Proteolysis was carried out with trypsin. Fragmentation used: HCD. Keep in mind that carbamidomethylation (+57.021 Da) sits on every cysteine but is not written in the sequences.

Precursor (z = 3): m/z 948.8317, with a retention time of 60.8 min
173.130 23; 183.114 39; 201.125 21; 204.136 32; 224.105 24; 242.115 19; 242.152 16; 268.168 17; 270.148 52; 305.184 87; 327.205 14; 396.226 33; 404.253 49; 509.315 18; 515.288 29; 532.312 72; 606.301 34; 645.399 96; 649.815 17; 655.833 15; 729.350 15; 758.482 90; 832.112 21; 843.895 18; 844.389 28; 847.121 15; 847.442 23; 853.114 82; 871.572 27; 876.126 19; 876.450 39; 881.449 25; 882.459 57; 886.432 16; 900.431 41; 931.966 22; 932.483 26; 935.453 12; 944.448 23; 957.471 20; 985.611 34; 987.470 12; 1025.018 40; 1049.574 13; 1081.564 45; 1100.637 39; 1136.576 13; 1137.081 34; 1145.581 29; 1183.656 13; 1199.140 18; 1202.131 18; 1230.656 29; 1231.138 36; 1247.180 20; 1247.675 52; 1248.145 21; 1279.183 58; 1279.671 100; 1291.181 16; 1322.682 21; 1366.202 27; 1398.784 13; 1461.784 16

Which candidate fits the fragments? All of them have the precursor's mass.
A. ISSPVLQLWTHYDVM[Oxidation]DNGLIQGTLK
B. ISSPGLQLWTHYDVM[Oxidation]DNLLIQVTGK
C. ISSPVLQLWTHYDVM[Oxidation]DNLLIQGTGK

B, that is, ISSPGLQLWTHYDVM[Oxidation]DNLLIQVTGK.

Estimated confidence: very high, 99%
Fragment matches: 173.130 -> a2, 183.114 -> b2-H2O, 201.125 -> b2, 204.136 -> y2, 224.105 -> int(SPG-H2O), 242.115 -> int(SPG), 242.152 -> int(LQ), 268.168 -> int(PGL), 270.148 -> b3-H2O, 305.184 -> y3, 396.226 -> int(PGLQ), 404.253 -> y4, 509.315 -> int(PGLQL), 515.288 -> y5-NH3, 532.312 -> y5, 645.399 -> y6, 758.482 -> y7, 853.114 -> y22+++, 871.572 -> y8, 881.449 -> y15++, 985.611 -> y9, 987.470 -> b17++, 1025.018 -> y17++, 1081.564 -> y18++, 1100.637 -> y10, 1136.576 -> y19-H2O++, 1137.081 -> y19-NH3++, 1145.581 -> y19++, 1202.131 -> y20++, 1247.675 -> y11, 1322.682 -> y23++, 1366.202 -> y24++, 1461.784 -> y13